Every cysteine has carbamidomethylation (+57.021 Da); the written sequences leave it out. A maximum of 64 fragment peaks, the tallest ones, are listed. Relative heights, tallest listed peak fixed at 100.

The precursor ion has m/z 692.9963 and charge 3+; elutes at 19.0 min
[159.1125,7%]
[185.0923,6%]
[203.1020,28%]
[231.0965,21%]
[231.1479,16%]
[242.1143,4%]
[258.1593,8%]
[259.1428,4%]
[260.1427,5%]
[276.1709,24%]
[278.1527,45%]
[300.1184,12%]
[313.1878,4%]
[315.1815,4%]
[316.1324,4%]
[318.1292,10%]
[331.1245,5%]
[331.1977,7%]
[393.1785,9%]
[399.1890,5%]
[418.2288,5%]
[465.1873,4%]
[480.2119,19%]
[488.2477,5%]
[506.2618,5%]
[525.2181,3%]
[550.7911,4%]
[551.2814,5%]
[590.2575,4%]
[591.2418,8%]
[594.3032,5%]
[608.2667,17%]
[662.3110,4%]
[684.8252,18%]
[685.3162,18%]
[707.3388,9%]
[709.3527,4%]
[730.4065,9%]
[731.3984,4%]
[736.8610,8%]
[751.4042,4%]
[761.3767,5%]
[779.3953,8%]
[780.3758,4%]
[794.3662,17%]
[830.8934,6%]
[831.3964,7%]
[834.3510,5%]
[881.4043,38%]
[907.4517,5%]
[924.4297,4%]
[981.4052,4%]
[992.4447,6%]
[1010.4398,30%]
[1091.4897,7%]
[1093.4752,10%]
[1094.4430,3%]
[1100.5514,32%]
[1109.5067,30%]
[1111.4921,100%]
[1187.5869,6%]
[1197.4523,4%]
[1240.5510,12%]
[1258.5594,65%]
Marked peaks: a(2) (203.10), b(2) (231.10), internal SGP (242.11), b(3)-18 (300.12), y(3)-18 (313.19), internal PMS (316.13), b(3) (318.13), y(3) (331.20), b(4)-18 (399.19), y(4) (418.23), y(11)^2 (550.79), y(12)^2 (594.30), b(7) (662.31), y(7) (730.41), y(15)^2 (736.86), y(16)^2 (780.38), y(17)^2 (830.89), y(17)^2 iso1 (831.40), y(11) (1100.55), y(12) (1187.59)
Top hit: TESVTSGPMSPEGSPSKSPSK, probability 99%
Monoisotopic mass: 2075.9681 Da
Measured neutral mass: 2075.967 Da
Order not shown by the fragments: T1-E2, P8-M9, P11-S14, P15-K17, P19-K21
Probable co-eluting peptide: KFTESSVQSDMK, 2+, precursor 693.83. Ions: b(2) (276.17), y(2) (278.15), y(3) (393.18), y(4) (480.21), b(4) (506.26), y(5) (608.27), y(6) (707.34), b(7) (779.40), y(7) (794.37), y(8) (881.40), b(8) (907.45), y(9) (1010.44), b(10) (1109.51), y(10) (1111.49), b(11) (1240.55), y(11) (1258.56)

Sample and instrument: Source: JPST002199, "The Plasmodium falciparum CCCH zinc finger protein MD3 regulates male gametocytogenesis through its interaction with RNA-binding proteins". Sample conditions: organism: Plasmodium falciparum. Protease: trypsin. How were the ions fragmented? By HCD.